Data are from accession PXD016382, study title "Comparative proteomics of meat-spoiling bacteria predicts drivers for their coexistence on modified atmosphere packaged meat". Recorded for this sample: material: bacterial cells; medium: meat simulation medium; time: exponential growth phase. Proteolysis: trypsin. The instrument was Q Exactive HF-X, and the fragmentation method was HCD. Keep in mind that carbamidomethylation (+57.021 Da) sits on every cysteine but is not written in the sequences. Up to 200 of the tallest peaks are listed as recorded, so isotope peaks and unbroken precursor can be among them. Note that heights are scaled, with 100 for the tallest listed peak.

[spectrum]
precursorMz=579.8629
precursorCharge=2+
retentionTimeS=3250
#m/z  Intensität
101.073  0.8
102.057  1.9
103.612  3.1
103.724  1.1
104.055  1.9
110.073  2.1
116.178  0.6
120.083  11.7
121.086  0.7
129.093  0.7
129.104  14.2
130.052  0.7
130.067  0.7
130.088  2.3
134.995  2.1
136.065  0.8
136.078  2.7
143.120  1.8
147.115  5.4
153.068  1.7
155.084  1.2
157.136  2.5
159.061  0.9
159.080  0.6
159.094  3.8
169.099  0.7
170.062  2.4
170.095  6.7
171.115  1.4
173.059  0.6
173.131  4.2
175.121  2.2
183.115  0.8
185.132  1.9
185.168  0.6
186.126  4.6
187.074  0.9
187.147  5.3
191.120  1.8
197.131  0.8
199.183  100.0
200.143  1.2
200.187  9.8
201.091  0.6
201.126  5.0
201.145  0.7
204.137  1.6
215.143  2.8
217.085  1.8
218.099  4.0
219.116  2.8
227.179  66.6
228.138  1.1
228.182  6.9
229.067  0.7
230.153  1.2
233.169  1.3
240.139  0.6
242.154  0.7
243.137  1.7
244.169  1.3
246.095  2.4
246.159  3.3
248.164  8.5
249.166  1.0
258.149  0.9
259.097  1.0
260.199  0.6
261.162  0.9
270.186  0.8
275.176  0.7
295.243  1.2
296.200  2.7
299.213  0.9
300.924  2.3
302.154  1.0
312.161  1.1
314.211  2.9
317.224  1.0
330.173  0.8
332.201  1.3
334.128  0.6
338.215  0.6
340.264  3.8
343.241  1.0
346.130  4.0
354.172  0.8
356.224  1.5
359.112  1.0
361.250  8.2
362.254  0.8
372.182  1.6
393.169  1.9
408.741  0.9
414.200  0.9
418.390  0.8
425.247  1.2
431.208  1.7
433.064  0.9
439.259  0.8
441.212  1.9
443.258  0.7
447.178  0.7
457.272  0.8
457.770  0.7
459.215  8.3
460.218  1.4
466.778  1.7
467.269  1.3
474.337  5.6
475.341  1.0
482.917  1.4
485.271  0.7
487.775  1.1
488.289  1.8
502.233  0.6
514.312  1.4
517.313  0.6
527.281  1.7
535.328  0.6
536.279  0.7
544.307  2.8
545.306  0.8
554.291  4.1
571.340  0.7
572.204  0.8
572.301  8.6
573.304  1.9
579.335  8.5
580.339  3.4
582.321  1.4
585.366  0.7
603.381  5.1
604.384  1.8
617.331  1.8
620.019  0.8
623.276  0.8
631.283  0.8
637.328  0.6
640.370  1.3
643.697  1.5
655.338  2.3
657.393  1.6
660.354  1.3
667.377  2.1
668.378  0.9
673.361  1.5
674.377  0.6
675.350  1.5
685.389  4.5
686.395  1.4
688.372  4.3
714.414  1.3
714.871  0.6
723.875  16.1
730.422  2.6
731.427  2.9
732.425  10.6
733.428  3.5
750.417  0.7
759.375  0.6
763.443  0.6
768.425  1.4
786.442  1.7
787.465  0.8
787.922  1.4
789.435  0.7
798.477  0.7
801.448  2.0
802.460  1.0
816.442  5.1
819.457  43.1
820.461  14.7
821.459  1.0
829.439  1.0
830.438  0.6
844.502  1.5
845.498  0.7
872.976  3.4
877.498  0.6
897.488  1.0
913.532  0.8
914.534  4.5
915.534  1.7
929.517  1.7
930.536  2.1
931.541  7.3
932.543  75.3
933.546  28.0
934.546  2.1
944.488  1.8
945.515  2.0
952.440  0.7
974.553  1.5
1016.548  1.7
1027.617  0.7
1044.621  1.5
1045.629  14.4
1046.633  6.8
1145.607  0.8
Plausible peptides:
1. ILLSEELLTK - confident, 99%
Modified residues: none | Precursor error: +17.7 ppm | Cleavages seen: 9 of 9 | Residues whose order the peaks leave open: none
Peak assignments: Imm-E = 102.057; y1-H2O+ = 129.104; y1-NH3+ = 130.088; y1+ = 147.115; int(LS-CO) = 173.131; int(LS-H2O) = 183.115; int(LT-CO) = 187.147; int(LT-H2O) = 197.131; a2+ = 199.183; a2+ iso1 = 200.187; int(LS) = 201.126; int(LT) = 215.143; int(SE) = 217.085; b2+ = 227.179; b2+ iso1 = 228.182; y2-H2O+ = 230.153; int(EL) = 243.137; y2+ = 248.164; y2+ iso1 = 249.166; int(EE) = 259.097; int(LLS-H2O) = 296.200; int(LSE-H2O) = 312.161; int(LLS) = 314.211; int(LSE) = 330.173; int(ELL-H2O) = 338.215; b3+ = 340.264; y3-H2O+ = 343.241; int(SEE) = 346.130; int(EEL-H2O) = 354.172; int(ELL) = 356.224; y3+ = 361.250; y3+ iso1 = 362.254; int(EEL) = 372.182; int(LLSE) = 443.258; int(ELLT) = 457.272; int(LSEE) = 459.215; int(LSEE) iso1 = 460.218; y8++ = 466.778; y4+ = 474.337; y4+ iso1 = 475.341; int(EELL) = 485.271; y9-H2O++ = 514.312; y5-H2O+ = 585.366; y5+ = 603.381; y5+ iso1 = 604.384; a6+ = 657.393; b6-H2O+ = 667.377; b6-H2O+ iso1 = 668.378; b6+ = 685.389; b6+ iso1 = 686.395; y6-H2O+ = 714.414; y6+ = 732.425; y6+ iso1 = 733.428; b7+ = 798.477; y7-H2O+ = 801.448; y7+ = 819.457; y7+ iso1 = 820.461; y7+ iso2 = 821.459; y8-H2O+ = 914.534; y8-H2O+ iso1 = 915.534; y8+ = 932.543; y8+ iso1 = 933.546; y8+ iso2 = 934.546; y9-H2O+ = 1027.617; y9+ = 1045.629; y9+ iso1 = 1046.633